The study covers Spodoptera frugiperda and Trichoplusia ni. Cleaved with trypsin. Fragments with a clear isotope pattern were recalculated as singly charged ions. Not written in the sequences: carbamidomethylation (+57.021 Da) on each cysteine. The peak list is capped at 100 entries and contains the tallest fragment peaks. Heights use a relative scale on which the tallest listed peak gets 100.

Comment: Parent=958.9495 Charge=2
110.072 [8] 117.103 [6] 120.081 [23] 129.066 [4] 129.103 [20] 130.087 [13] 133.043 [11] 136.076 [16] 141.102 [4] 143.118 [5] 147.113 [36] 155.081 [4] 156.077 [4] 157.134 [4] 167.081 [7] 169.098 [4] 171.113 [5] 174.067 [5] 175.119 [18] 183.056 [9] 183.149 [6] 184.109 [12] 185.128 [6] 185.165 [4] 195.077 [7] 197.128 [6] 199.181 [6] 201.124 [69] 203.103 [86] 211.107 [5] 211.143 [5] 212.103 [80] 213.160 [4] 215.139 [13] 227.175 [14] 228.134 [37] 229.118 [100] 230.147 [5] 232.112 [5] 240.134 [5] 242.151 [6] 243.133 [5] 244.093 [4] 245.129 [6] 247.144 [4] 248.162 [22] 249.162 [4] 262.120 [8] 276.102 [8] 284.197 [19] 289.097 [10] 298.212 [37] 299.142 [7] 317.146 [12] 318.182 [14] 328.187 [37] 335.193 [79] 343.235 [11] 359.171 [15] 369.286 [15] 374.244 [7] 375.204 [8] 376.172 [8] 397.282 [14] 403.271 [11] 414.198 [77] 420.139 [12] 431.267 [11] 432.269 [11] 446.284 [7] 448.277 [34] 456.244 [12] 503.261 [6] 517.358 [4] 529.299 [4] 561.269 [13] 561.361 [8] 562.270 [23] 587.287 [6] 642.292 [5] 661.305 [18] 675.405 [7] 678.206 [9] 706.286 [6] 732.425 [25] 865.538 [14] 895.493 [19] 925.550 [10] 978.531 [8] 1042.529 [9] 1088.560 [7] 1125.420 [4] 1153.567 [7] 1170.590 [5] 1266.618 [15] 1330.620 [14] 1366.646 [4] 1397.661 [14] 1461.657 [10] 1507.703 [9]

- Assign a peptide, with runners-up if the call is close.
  {"DLVQMCQM(+15.99)YGNIISTK": 0.99}

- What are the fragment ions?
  [(147.11, "y(1)"), (248.16, "y(2)"), (335.19, "y(3)"), (448.28, "y(4)"), (561.36, "y(5)"), (675.41, "y(6)"), (732.43, "y(7)"), (895.49, "y(8)"), (1042.53, "y(9)"), (1170.59, "y(10)"), (1330.62, "y(11)"), (1461.66, "y(12)"), (229.12, "b(2)"), (328.19, "b(3)"), (456.24, "b(4)"), (587.29, "b(5)"), (129.10, "y(1)-H2O"), (130.09, "y(1)-NH3"), (230.15, "y(2)-H2O"), (978.53, "y(9)-CH4SO"), (1153.57, "y(10)-NH3"), (1266.62, "y(11)-CH4SO"), (1397.66, "y(12)-CH4SO"), (211.11, "b(2)-H2O"), (201.12, "a(2)"), (420.14, "internal QMC"), (133.04, "immonium C(cam)"), (136.08, "immonium Y")]